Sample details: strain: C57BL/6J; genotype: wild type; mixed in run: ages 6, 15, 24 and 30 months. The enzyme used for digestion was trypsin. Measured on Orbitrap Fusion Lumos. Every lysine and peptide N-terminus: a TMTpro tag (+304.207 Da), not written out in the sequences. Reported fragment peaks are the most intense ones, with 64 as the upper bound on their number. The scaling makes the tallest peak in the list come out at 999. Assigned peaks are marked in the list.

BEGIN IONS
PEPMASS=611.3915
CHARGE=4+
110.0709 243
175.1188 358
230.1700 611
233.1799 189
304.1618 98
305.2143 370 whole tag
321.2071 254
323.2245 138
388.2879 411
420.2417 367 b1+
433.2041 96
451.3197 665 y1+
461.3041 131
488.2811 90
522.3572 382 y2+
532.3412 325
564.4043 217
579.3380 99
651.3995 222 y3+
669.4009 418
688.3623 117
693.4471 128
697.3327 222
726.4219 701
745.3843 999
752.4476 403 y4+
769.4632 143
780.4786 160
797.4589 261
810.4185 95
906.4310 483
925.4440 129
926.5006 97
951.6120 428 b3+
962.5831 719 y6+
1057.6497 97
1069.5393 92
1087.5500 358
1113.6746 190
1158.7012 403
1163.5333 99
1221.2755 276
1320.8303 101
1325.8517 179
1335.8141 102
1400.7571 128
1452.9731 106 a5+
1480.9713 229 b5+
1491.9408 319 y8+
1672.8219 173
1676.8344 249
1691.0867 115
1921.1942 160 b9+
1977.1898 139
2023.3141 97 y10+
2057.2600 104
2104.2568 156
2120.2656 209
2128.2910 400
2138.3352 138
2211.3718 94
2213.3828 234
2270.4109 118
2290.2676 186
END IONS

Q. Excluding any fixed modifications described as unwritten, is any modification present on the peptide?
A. None to report.

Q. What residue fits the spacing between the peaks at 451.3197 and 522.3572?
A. A gap of 71.0375 fits alanine (A), residue mass 71.0371.

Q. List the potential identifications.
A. {"DVKPKPITEAK": "99%"}

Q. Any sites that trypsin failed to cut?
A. There are none.

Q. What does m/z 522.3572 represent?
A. You are looking at y2+ at m/z 522.3572, which corresponds to the last 2 residues (AK), charge 1+.

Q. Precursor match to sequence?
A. The error is +0.2 ppm relative to the theoretical m/z of 611.3914.

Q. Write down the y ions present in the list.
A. y1, y2, y3, y4, y6, y8 and y10.